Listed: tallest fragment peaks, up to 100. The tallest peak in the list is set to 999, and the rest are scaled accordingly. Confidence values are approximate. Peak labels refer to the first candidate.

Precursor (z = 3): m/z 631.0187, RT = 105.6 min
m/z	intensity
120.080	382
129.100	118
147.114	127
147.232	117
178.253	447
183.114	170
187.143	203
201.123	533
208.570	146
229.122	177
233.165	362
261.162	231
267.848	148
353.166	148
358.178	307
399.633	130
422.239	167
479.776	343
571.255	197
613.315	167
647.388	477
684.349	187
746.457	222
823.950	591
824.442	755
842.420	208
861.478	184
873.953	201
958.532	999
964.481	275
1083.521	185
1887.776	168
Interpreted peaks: {"120.080": "immonium F", "147.114": "y1", "201.123": "a2", "229.122": "b2", "358.178": "b3-H2O", "422.239": "y8-H2O^2+", "479.776": "y9^2+", "647.388": "y6", "746.457": "y7", "861.478": "y8", "958.532": "y9"}
Plausible peptides:
1. EVFMLVTLPDVPGAFKK | 0.90
PTMs: none
Explained intensity: 43%
Bond coverage: 6 of 16
Observed mass: 1890.034 Da
Order taken from the database: E1-V2, F3-L8, P12-K16

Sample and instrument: The digest was prepared with trypsin. How were the ions fragmented? By HCD.